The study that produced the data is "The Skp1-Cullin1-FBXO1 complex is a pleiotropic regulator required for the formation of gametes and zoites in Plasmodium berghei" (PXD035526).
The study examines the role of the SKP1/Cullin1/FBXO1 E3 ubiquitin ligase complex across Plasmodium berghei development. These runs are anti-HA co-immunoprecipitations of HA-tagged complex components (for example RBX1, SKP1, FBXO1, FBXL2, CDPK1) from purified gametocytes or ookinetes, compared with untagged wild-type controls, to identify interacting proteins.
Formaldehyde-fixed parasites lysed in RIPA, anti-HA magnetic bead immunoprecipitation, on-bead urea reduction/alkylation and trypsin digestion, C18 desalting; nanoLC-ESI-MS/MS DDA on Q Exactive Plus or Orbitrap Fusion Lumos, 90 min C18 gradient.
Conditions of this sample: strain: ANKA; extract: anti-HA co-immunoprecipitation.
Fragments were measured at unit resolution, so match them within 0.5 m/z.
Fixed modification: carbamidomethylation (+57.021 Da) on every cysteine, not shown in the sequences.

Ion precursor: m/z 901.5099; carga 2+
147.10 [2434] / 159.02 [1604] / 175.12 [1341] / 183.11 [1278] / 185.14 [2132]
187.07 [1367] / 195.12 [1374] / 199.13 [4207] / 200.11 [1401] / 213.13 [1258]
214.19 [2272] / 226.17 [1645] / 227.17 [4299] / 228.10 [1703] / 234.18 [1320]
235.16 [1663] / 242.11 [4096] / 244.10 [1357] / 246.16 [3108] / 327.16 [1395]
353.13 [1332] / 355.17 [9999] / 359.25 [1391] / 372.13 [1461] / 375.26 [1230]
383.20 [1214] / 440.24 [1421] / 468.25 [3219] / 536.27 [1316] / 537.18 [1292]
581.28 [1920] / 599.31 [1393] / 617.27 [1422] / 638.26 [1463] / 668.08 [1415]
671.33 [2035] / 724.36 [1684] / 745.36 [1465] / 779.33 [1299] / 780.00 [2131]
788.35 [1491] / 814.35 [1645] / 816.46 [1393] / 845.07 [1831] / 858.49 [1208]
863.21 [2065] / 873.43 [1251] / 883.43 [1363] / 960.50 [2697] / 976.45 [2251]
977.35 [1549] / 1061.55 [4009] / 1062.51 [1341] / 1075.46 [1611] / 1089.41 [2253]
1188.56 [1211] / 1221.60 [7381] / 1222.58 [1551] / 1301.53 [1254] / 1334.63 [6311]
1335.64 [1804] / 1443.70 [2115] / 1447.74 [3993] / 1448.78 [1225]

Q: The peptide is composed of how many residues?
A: Residues: 15.

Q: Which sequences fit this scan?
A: ILQLLCTSQKEEIVK (secure)

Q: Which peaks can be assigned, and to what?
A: 147.10 y1, 246.16 y2, 359.25 y3, 617.27 y5, 745.36 y6, 873.43 y7, 960.50 y8, 1061.55 y9, 1221.60 y10, 1334.63 y11, 668.08 y11++, 1447.74 y12, 788.35 y13++, 845.07 y14++, 227.17 b2, 355.17 b3, 468.25 b4, 581.28 b5, 1443.70 b12, 599.31 y5-H2O, 724.36 b6-NH3, 199.13 a2, 327.16 a3, 440.24 a4, 1062.51 y9 isotope, 1222.58 y10 isotope, 1335.64 y11 isotope, 1448.78 y12 isotope

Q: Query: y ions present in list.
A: y1, y2, y3, y5, y6, y7, y8, y9, y10, y11, y12, y13 and y14.

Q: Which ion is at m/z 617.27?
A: m/z 617.27 is identified as y5, representing the last 5 residues (EEIVK), charge 1+.

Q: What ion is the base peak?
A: m/z 355.17 = b3; the first 3 residues (ILQ), charge 1+.

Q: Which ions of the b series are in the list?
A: b2, b3, b4, b5 and b12.